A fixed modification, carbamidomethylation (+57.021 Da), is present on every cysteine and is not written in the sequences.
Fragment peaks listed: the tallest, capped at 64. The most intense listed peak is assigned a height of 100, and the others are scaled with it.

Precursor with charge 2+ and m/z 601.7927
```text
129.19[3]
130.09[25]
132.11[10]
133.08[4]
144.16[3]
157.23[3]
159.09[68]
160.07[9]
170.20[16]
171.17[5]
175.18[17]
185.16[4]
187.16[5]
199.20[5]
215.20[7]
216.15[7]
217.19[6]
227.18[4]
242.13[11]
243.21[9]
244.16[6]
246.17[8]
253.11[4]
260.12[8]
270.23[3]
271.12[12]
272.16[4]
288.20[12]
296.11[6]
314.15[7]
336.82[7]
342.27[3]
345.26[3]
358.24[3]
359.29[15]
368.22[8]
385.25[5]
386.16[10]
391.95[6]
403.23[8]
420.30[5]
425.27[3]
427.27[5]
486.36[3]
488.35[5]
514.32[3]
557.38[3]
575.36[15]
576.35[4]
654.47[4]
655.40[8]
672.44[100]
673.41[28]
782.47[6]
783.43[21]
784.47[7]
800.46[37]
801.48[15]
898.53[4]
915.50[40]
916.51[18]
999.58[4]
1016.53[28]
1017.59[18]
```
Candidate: WTDQPSELAR, almost certain
Mods: none
Elemental formula: C52H79N15O18
Matched intensity: 64%
Cleavages seen: 9 of 9
Residues whose order the peaks leave open: none
Marked peaks:
y1-H2O	157.23
y1	175.18
y2	246.17
a2	260.12
b2-H2O	270.23
b2-NH3	271.12
b2	288.20
y6(2+)	336.82
y3-NH3	342.27
y3	359.29
b3-H2O	385.25
b3-NH3	386.16
b3	403.23
y4	488.35
b4-NH3	514.32
y5-H2O	557.38
y5	575.36
y5 iso1	576.35
y6-H2O	654.47
y6-NH3	655.40
y6	672.44
y6 iso1	673.41
y7-H2O	782.47
y7-NH3	783.43
y7-NH3 iso1	784.47
y7	800.46
y7 iso1	801.48
y8-NH3	898.53
y8	915.50
y8 iso1	916.51
y9-NH3	999.58
y9	1016.53
y9 iso1	1017.59

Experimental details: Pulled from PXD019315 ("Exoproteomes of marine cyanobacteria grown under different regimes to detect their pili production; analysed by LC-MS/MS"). organism=Synechococcus sp. Experimental condition: strain: WH7803; genotype: wild type; medium: ASW medium. Protein digestion was performed with trypsin. Tandem mass spectra were obtained on Orbitrap Fusion by means of HCD fragmentation. MS2 resolution: low (0.5 m/z tolerance).